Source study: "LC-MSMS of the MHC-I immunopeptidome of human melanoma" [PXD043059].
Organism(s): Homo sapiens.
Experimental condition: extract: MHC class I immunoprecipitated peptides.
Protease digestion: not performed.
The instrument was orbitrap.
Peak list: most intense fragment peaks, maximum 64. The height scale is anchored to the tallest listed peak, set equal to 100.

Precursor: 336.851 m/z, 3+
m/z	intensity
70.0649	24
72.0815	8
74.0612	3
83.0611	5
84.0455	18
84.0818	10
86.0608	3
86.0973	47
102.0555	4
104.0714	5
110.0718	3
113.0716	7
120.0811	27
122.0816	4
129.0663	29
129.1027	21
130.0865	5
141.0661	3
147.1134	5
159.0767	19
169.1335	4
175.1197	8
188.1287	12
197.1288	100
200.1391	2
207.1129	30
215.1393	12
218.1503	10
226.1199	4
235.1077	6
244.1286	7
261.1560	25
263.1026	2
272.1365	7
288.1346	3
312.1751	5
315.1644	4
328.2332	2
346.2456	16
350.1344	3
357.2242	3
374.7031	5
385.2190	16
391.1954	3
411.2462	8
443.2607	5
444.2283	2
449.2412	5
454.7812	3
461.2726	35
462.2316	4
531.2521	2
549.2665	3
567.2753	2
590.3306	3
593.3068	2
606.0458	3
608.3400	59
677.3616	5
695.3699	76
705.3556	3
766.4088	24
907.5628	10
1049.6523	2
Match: EIASFDKAK - 0.99
Backbone bonds with an ion: 7 of 8
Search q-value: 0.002
From protein: Thymosin beta-10 (TMSB10, P63313)
Precursor neutral mass: 1007.531 Da
Interpreted peaks:
m/z 147.1134: y_1
m/z 74.0612: y_1(2+)
m/z 218.1503: y_2
m/z 346.2456: y_3
m/z 461.2726: y_4
m/z 608.3400: y_5
m/z 695.3699: y_6
m/z 766.4088: y_7
m/z 129.1027: y_1-H2O
m/z 130.0865: y_1-NH3
m/z 200.1391: y_2-H2O
m/z 328.2332: y_3-H2O
m/z 443.2607: y_4-H2O
m/z 590.3306: y_5-H2O
m/z 677.3616: y_6-H2O
m/z 374.7031: y_7-H2O(2+)
m/z 102.0555: a_1
m/z 215.1393: a_2
m/z 141.0661: int AS-H2O
m/z 159.0767: int AS
m/z 207.1129: int SF-CO
m/z 235.1077: int SF
m/z 244.1286: int DK
m/z 263.1026: int FD
m/z 315.1644: int DKA
m/z 350.1344: int SFD
m/z 391.1954: int FDK
m/z 84.0455: Imm-E-H2O
m/z 84.0818: Imm-K-NH3
m/z 86.0973: Imm-L/I
m/z 120.0811: Imm-F